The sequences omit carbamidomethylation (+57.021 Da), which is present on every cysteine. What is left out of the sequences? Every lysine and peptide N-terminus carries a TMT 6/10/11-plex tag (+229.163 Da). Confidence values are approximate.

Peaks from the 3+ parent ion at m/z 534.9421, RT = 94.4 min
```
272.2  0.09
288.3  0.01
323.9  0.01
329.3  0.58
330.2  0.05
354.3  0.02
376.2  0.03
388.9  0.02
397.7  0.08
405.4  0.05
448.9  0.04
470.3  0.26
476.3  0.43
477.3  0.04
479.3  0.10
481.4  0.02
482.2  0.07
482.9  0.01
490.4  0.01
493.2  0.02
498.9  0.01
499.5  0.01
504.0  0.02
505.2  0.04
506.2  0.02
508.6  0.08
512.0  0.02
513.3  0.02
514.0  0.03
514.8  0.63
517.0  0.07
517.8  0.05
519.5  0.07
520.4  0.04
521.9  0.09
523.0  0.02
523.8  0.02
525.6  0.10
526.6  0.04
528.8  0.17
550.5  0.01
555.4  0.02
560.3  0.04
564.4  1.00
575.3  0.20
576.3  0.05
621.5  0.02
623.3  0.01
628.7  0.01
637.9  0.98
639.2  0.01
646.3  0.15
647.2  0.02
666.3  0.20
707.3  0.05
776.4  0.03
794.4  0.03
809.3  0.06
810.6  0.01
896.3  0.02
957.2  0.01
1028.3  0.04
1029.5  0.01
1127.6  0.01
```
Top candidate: DSQFSYAVFGPR
P(correct): 99%
Modified residues: only the fixed ones
Chemical formula: C71[13C]4H108N17[15N]O21
Monoisotopic mass: 1601.8041 Da
Share of listed intensity explained: 81%
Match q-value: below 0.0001
Protein match: Immunoglobulin superfamily member 8 (Igsf8, Q8R366)
Protein positions: 81-92
Residues whose order the peaks leave open: D1-Q3, P11-R12
Peak identities: 272.2 (y2), 329.3 (y3), 405.4 (y7^2), 448.9 (y8^2), 470.3 (b6-H2O^2), 476.3 (y4), 477.3 (y4 13C), 479.3 (b6^2), 514.8 (b7^2), 528.8 (parent-H2O^3), 560.3 (b3), 564.4 (b8^2), 575.3 (y5), 576.3 (y5 13C), 637.9 (b9^2), 646.3 (y6), 647.2 (y6 13C), 666.3 (b10^2), 707.3 (b4), 776.4 (b5-H2O), 794.4 (b5), 809.3 (y7), 896.3 (y8), 1028.3 (b7), 1029.5 (b7 13C)

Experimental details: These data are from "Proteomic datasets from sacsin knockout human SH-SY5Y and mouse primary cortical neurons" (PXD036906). The sample comes from Mus musculus. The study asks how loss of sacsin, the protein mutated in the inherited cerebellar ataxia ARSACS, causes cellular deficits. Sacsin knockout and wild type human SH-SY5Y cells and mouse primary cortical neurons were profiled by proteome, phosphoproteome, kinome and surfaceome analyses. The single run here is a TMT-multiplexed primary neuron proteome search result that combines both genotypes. Proteins were cut into peptides with trypsin. Fragmentation mode: CID. Fragments were measured at unit resolution, so match them within 0.5 m/z.